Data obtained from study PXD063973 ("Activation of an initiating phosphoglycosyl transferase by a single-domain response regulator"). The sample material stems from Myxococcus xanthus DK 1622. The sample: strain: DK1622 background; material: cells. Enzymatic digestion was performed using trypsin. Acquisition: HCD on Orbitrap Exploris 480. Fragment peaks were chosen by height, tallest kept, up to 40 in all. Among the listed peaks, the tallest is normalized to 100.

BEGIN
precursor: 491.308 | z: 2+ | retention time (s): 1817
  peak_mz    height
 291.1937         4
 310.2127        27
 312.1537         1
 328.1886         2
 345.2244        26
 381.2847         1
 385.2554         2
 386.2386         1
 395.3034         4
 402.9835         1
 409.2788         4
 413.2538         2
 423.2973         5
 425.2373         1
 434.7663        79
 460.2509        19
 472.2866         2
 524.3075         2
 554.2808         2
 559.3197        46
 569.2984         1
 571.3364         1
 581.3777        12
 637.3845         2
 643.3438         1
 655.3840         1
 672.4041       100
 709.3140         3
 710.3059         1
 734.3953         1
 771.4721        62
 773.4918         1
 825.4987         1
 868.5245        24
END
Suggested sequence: LPVLVDLGR
P(correct): 99%
Mods: none; Calculated monoisotopic mass: 980.6019 Da; From protein: histidine kinase (MXAN_4640, Q1D3G7); Location: 78-86; Organism: Myxococcus xanthus; Order not fixed by the main ion series: L7-R9
Fragment matches: 310.2127 b3, 328.1886 y6-NH3++, 345.2244 y3, 386.2386 y7++, 395.3034 a4, 409.2788 internal-PVLV, 423.2973 b4, 434.7663 y8++, 460.2509 y4, 524.3075 internal-PVLVD, 559.3197 y5, 672.4041 y6, 771.4721 y7, 868.5245 y8